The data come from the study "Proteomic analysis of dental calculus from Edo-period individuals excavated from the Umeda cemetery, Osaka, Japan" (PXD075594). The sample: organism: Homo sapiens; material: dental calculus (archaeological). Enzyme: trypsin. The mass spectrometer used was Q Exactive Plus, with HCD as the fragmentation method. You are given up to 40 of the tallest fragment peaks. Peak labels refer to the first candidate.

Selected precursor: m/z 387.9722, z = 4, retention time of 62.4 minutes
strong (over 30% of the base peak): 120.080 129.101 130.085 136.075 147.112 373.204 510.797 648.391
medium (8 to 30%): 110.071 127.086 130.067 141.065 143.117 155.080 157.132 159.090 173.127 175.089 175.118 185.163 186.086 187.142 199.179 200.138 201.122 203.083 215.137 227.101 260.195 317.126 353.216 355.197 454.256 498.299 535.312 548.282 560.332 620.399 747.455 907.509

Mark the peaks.
| m/z | ion |
|---|---|
| 110.07 | immonium H |
| 129.10 | y1-H2O |
| 130.07 | y2-NH3 2+ |
| 130.09 | y1-NH3 |
| 147.11 | y1 |
| 175.09 | a2 |
| 203.08 | b2 |
| 317.13 | b3 |
| 355.20 | y3-H2O |
| 373.20 | y3 |
| 454.26 | y8 2+ |
| 510.80 | y9 2+ |
| 560.33 | y10 2+ |
| 907.51 | y8 |

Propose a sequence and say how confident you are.
MANLVLAGRIHPEK
Chance of being right: 99%
Also possible: none found

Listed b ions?
b2 and b3.

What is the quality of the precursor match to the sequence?
Expected m/z 387.9724; deviation -0.6 ppm.

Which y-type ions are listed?
y1, y3, y8, y9 and y10.